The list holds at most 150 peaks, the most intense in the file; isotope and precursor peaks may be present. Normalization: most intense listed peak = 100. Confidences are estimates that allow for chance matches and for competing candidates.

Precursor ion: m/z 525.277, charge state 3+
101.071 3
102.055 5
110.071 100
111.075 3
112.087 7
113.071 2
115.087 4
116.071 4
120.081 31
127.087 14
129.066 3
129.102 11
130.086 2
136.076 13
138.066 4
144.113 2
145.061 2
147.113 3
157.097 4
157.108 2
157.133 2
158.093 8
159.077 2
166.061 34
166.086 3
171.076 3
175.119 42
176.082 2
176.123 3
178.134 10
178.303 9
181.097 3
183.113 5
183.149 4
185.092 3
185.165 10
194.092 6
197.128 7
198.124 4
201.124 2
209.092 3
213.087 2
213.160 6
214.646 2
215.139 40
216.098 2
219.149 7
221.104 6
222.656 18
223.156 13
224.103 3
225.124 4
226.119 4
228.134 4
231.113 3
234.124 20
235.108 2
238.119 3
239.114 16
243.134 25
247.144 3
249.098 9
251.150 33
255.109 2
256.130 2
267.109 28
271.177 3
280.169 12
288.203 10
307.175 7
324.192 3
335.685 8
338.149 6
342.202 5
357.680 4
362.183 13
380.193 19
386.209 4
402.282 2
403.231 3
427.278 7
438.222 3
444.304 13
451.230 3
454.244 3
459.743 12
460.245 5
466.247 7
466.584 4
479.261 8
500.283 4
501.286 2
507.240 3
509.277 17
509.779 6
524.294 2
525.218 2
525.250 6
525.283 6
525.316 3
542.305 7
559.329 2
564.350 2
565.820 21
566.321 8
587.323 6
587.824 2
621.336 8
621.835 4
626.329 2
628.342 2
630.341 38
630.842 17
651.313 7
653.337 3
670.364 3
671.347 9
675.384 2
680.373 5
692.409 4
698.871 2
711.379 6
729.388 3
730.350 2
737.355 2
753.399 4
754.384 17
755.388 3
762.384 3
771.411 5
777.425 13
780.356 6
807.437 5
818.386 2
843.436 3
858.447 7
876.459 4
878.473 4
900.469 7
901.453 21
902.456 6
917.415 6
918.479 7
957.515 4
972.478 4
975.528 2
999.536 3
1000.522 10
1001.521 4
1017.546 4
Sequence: IHEIVFM(+15.99)EDRIR
Assignment confidence: 99%
Monoisotopic mass: 1572.8082 Da
Backbone bonds with an ion: 7 of 11
Precursor neutral mass: 1572.809 Da
Stretches of unproven order: I1-H2, V5-E8
Explained peaks:
imm(H) 110.071
y1 175.119
b2 251.150
imm(F) 120.081
b3 380.193
y3(2+) 222.656
y3 444.304
b3-H2O 362.183
y4(2+) 280.169
y2 288.203
y5-NH3 671.347
int HEIV 479.261
y5-H2O(2+) 335.685
y1-NH3 158.093
y3-NH3 427.278
y7-CH4SO 918.479
y4-NH3 542.305
imm(R-NH3) 112.087
y6-CH4SO 771.411
imm(E) 102.055
int EIV 342.202
y8-CH4SO 1017.546
y10-H2O(2+) 653.337
int EIV-H2O 324.192
y2-NH3 271.177
y1 13C 176.123
imm(H) 13C 111.075
b4(2+) 247.144
y5-H2O 670.364
y4 559.329
y1-H2O 157.108
y6-NH3 818.386

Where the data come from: The biological material was derived from Scylla paramamosain. The proteins had been digested by trypsin. Instrument: Orbitrap Fusion Lumos; fragmentation: HCD.